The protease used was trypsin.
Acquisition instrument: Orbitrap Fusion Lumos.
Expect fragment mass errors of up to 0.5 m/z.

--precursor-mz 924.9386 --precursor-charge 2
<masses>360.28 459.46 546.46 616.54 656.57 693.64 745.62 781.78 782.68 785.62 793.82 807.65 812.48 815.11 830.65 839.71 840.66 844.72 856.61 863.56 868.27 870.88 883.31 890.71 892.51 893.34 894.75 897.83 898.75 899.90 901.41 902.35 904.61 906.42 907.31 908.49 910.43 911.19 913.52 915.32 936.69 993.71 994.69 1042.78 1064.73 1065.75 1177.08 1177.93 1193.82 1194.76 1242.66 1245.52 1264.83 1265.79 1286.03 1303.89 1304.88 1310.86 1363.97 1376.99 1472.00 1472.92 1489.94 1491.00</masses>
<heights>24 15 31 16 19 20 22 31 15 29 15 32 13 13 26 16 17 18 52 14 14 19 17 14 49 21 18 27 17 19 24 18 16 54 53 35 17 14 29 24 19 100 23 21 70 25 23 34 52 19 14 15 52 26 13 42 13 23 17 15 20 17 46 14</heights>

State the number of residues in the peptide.
18 amino acid residues.

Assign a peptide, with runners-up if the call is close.
GLDAEVAEAGENFSVGQR [99%]

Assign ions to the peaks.
y3 360.28 | y4 459.46 | y5 546.46 | y6 693.64 | y7 807.65 | y8 936.69 | y9 993.71 | y10 1064.73 | y11 1193.82 | y12 1264.83 | y13 1363.97 | b7 656.57 | b8 785.62 | b9 856.61 | b10 913.52 | b11 1042.78 | b13 1303.89 | b15 1489.94 | y9 iso1 994.69 | y10 iso1 1065.75 | y11 iso1 1194.76 | y12 iso1 1265.79 | b13 iso1 1304.88 | b15 iso1 1491.00

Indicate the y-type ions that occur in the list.
y3, y4, y5, y6, y7, y8, y9, y10, y11, y12 and y13.